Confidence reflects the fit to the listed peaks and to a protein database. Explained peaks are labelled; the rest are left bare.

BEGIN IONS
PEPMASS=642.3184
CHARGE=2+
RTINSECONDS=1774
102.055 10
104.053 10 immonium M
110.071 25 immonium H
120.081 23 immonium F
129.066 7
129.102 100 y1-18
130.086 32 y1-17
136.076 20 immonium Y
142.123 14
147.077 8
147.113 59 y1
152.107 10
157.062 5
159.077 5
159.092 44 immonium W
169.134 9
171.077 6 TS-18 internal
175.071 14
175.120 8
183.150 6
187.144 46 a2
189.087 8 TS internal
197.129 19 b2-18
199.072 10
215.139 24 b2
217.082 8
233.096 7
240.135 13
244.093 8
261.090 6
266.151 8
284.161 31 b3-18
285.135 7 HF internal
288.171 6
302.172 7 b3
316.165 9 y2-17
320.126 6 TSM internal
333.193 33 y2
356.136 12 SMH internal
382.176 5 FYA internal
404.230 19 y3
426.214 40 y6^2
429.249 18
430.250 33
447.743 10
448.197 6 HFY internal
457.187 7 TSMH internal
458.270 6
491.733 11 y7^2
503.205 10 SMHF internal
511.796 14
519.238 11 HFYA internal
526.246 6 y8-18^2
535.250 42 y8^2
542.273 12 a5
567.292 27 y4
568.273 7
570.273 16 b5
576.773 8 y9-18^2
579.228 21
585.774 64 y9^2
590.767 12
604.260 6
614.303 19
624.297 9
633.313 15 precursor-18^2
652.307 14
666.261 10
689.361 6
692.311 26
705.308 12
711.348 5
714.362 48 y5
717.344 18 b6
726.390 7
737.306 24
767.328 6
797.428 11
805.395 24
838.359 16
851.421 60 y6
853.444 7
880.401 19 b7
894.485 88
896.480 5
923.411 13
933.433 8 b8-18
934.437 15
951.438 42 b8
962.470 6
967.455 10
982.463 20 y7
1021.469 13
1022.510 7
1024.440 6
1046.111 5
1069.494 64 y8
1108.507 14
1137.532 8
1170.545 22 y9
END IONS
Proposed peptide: LTSMHFYAWK (confidence 99%)
Molecular formula: C62H86N14O14S
Monoisotopic mass: 1282.6169 Da
Precursor mass error: +4.2 ppm
Intensity explained: 62%
Bond coverage: 9 of 9
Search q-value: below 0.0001
Protein match: Ribonucleoside-diphosphate reductase (Celly_1670, F0RAT8)
Protein positions: 721-730
Observed mass: 1282.622 Da
Stretches of unproven order: none

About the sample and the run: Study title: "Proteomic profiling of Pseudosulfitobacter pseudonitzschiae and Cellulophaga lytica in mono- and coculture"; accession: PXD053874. Organisms in this study: Cellulophaga lytica and Pseudosulfitobacter pseudonitzschiae. Experimental condition: material: cells from agar colonies; medium: RMAR agar (1.2% agar). Enzyme used for proteolysis: trypsin. Instrument: Orbitrap Exploris 480; fragmentation: HCD.